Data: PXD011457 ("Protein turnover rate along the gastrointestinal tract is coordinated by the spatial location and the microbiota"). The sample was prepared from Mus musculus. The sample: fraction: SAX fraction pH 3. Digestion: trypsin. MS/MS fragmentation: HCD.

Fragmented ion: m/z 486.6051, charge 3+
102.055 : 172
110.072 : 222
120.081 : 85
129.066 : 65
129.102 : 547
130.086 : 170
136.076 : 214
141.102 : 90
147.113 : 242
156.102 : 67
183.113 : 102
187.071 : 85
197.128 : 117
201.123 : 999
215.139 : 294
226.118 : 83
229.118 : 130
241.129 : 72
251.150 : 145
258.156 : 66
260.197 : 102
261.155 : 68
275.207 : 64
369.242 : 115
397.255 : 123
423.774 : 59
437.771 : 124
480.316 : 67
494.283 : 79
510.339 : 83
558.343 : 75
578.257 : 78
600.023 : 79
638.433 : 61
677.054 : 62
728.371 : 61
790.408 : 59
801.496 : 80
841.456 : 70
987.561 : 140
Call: DLEIGEYKIHLK (99%)
Modified residues: none; Precursor mass error: +0.6 ppm; Cleavages seen: 8 of 11; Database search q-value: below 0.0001; Order taken from the database: D1-L2, E3-I4, G5-E6
Peak assignments: 201.123 is a2 | 129.102 is y1-H2O | 147.113 is y1 | 110.072 is imm(H) | 136.076 is imm(Y) | 102.055 is imm(E) | 130.086 is y1-NH3 | 251.150 is IH internal | 987.561 is y8 | 229.118 is b2 | 397.255 is y3 | 260.197 is y2 | 187.071 is GE internal | 510.339 is y4 | 801.496 is y6 | 494.283 is y8^2+ | 638.433 is y5